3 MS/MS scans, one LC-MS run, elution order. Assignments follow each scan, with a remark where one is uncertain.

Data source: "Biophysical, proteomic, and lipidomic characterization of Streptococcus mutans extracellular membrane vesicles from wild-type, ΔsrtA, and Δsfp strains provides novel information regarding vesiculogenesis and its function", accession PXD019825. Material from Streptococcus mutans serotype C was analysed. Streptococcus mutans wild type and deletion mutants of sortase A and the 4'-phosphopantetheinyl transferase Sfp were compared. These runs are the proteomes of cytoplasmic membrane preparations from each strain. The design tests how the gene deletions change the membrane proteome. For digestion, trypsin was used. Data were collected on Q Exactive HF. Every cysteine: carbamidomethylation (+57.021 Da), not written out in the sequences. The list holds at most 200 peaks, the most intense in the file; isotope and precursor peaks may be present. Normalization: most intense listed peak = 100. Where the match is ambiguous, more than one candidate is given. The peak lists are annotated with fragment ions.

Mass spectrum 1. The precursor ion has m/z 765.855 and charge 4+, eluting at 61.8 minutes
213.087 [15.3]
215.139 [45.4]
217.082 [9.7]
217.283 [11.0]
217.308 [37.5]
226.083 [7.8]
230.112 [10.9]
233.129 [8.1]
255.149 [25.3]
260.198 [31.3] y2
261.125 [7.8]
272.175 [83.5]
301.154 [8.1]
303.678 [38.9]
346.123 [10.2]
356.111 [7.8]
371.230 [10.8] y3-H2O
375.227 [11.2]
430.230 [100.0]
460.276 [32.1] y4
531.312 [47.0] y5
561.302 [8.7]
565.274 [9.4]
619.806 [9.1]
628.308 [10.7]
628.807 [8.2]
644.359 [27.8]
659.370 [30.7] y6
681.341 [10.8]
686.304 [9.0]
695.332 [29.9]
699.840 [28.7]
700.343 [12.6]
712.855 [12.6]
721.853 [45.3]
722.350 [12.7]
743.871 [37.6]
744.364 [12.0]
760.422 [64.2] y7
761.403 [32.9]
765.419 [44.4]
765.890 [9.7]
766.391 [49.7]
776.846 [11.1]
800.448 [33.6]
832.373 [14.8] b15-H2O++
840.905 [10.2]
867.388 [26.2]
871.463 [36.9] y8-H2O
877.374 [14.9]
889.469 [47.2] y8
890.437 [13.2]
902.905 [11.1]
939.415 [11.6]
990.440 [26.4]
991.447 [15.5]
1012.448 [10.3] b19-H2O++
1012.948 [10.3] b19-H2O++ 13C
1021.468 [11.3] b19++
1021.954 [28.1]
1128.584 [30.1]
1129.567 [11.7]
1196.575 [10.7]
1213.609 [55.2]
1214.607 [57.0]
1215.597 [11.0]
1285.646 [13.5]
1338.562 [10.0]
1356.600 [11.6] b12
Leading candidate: EGMSFQSHTLTHPDLSASDQETQAAELK at M+2, 0.70; alternatively EGMSFQ[Deamidated]SHTLTHPDLSASDQETQAAELK at M+1, 0.10; alternatively EGMSFQSHTLTHPDLSASDQ[Deamidated]ETQAAELK at M+1, 0.05
Either deamidation, or the instrument picked a heavier isotope.
Protein: Polysaccharide deacetylase family protein (IGS65_003395, A0AAX1K4G2)

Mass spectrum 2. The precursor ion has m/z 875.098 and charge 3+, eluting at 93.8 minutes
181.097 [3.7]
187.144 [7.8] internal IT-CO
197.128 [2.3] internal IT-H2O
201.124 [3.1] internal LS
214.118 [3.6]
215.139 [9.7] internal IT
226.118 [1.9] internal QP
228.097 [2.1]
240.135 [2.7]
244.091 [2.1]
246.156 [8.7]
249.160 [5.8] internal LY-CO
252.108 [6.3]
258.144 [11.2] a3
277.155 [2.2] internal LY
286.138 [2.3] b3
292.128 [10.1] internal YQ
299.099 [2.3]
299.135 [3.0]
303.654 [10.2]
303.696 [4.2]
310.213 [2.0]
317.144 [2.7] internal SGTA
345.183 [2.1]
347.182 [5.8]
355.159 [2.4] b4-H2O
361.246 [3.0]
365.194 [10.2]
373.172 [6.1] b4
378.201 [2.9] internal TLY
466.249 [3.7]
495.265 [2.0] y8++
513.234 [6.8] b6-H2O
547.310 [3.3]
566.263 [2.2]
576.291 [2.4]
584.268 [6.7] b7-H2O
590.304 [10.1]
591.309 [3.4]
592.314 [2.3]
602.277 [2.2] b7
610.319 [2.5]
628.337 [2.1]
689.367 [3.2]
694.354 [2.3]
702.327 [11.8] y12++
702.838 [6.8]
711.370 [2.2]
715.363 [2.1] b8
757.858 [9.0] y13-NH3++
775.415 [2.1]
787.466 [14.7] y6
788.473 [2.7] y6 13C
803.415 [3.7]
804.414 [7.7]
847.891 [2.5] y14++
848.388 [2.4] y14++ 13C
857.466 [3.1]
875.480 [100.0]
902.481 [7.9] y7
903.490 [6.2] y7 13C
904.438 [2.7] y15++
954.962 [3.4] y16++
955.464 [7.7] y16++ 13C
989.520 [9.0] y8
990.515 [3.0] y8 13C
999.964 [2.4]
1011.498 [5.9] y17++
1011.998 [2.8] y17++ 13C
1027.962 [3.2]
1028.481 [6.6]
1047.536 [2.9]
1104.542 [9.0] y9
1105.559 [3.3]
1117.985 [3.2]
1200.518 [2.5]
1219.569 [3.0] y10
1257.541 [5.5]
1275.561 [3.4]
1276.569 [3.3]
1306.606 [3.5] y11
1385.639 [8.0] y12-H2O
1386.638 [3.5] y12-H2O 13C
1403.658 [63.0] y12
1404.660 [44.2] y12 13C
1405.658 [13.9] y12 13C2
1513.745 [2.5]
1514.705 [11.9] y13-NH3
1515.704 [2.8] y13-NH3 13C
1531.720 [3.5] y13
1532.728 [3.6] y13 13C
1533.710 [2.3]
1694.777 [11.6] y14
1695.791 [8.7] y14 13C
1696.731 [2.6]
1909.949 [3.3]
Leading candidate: N[Deamidated]GLSGTAITLYQPSDDSDIRELEK, 0.98
Theoretical neutral mass: 2622.2661 Da
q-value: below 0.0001
Protein: DEAD-box ATP-dependent RNA helicase CshB (cshB, A0AAX1JZX5)
Stretches of unproven order: N1-L3, G5-A7, I19-K24

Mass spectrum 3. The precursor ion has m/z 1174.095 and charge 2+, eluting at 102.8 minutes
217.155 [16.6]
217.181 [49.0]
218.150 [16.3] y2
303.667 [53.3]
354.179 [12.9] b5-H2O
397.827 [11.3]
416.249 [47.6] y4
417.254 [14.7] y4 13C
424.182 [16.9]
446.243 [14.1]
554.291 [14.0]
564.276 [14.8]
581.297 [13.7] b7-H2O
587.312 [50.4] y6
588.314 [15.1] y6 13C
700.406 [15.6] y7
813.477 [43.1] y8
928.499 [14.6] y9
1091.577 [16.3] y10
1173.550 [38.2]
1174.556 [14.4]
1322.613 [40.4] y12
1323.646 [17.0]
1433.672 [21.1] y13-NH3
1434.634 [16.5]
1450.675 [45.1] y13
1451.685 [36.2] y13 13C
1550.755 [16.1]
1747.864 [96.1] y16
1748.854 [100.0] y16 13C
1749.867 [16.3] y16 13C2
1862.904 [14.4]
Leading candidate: GGSIGLNPTVQCAYDLLGNPTAK at M+1, 0.85
Theoretical neutral mass: 2345.1685 Da
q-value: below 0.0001
Protein: 3-hydroxy-3-methylglutaryl coenzyme A reductase (IGS65_003485, A0AAX1K533)
Stretches of unproven order: G1-N7, P8-V10, C12-A13, G18-N19, P20-T21, A22-K23